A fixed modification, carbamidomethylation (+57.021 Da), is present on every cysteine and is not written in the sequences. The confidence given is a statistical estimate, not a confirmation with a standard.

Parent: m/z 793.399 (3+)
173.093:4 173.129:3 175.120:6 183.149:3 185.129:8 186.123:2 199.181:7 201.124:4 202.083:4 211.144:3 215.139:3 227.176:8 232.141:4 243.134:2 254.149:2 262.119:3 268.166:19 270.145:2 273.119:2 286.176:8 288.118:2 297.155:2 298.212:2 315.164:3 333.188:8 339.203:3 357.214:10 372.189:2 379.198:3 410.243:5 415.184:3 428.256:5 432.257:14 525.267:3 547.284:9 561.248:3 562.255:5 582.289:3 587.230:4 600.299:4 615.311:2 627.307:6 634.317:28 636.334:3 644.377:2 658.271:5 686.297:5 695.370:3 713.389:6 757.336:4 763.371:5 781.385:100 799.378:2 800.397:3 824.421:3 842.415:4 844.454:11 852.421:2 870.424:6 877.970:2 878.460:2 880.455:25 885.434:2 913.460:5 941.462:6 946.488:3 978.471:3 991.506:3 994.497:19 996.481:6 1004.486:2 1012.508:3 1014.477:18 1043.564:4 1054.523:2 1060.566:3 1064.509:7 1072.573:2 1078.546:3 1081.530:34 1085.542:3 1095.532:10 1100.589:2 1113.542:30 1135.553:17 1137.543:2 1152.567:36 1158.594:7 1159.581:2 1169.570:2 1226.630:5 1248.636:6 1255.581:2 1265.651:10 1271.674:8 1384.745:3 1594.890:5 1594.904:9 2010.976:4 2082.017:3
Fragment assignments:
175.120: y1
232.141: y2
333.188: y3
432.257: y4
547.284: y5
634.317: y6
781.385: y7
880.455: y8
994.497: y9
1081.530: y10
1152.567: y11
1265.651: y12
173.093: b2
286.176: b3
357.214: b4
428.256: b5
600.299: b7
713.389: b8
1014.477: b11
1113.542: b12
1226.630: b13
763.371: y7-18
1064.509: y10-17
1248.636: y12-17
268.166: b3-18
339.203: b4-18
410.243: b5-18
525.267: b6-18
582.289: b7-18
695.370: b8-18
824.421: b9-18
1095.532: b12-18
1085.542: a12
173.129: int. VT-28
185.129: int. LA
201.124: int. VT
202.083: int. SN
215.139: int. TL
243.134: int. IE
273.119: int. ASN
372.189: int. ASNV
415.184: int. N(+0.98)GIE
First choice: ATLAAN(+0.98)GIEGDVIASNVFSDVTGR (near certain)
Bonds covered: 19 of 23 | Organism: Enterobacter cloacae | Order not fixed by the main ion series: A1-T2, N6-G7, E9-D11

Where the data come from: Material from Enterobacter cloacae was analysed. The sample: strain: ATCC 23355; material: cell lysate; extract: streptavidin enrichment of click-labelled proteins. Digest: trypsin. The spectra were recorded on Q Exactive Plus. The software merged each recognised isotope cluster into one peak at charge 1.